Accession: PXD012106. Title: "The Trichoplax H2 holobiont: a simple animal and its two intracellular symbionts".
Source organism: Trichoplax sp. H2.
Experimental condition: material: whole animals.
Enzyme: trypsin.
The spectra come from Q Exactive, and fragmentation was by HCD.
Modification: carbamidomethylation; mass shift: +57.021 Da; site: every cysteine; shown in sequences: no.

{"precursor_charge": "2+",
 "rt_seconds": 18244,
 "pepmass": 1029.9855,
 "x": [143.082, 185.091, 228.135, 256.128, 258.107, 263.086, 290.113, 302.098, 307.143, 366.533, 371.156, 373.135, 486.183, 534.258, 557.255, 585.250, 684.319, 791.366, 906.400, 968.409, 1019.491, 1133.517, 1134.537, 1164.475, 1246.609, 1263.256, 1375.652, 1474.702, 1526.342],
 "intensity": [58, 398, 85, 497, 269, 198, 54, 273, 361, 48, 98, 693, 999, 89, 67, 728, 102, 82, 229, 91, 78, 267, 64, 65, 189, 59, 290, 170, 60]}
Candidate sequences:
* (ac)-AAADDVVELNLDQENICK 0.99
PTMs: acetylation on the N-terminus
Chemical formula: C85H139N23O34S
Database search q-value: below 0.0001
From protein: glucose-6-phosphate 1-epimerase (TRIADDRAFT_54524, B3RSA1)
Position in protein: 2-19
Observed mass: 2057.956 Da
Order not fixed by the main ion series: A1-A2, Q13-I16, C17-K18
Interpreted peaks: 143.082 [internal AA]; 185.091 [b2]; 228.135 [a3]; 256.128 [b3]; 258.107 [internal QE]; 290.113 [y2-NH3]; 302.098 [internal ADD]; 307.143 [y2]; 371.156 [b4]; 373.135 [internal DQE]; 486.183 [b5]; 557.255 [a6]; 585.250 [b6]; 684.319 [b7]; 791.366 [y6]; 906.400 [y7]; 1019.491 [y8]; 1133.517 [y9]; 1246.609 [y10]; 1375.652 [y11]